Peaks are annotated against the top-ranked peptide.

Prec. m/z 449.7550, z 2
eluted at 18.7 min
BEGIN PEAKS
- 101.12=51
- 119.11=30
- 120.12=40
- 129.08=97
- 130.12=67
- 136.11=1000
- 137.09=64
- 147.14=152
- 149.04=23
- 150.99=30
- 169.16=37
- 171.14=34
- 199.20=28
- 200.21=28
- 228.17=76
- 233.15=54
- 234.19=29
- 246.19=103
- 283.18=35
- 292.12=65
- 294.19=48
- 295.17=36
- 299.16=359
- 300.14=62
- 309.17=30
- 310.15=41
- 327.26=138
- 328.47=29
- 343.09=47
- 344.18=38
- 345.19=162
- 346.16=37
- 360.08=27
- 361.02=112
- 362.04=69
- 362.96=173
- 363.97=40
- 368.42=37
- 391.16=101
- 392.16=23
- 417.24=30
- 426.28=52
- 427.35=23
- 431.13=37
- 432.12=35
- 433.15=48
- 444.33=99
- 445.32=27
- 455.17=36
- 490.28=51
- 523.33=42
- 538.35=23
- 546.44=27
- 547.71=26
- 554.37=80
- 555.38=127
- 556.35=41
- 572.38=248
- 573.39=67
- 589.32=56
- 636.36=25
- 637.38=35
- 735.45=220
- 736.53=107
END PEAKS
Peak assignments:
129.08  y(1)-H2O+
147.14  y(1)+
228.17  y(2)-H2O+
246.19  y(2)+
299.16  a(2)+
309.17  b(2)-H2O+
327.26  y(3)-H2O+ or b(2)+
345.19  y(3)+
444.33  y(4)+
445.32  y(4)+ isotope
455.17  b(3)+
554.37  b(4)+
555.38  y(5)-NH3+
556.35  y(5)-NH3+ isotope
572.38  y(5)+
573.39  y(5)+ isotope
636.36  b(5)-NH3+
735.45  y(6)+
736.53  y(6)+ isotope
Proposed sequence: YYQVVVK
ID confidence: high, 99%
Competing matches: none found
Modifications: none | Elemental formula: C44H67N9O11 | Theoretical neutral mass: 897.4960 Da | Mass error: -0.6 ppm | Cleavages seen: 6 of 6 | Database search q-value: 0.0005 | Source protein: Uncharacterized protein (Ccel_2736, B8I7H4) | Protein positions: 71-77 | Protein's organism: Ruminiclostridium cellulolyticum | Precursor neutral mass: 897.495 Da | Residues whose order the peaks leave open: none

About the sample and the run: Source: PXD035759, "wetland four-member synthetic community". Experimental condition: organism: Ruminiclostridium cellulolyticum + Desulfovibrio vulgaris + Methanospirillum hungatei + Methanosaeta concilii; strain: H10 + Hildenborough + JF-1 + GP6; material: cells (quad-culture cell pellet); medium: modified VM medium with 10 g/L cellulose. Digestion enzyme: trypsin. Recorded with HCD fragmentation (instrument: LTQ Orbitrap Elite). Low-resolution MS/MS; allow 0.5 m/z on fragment masses.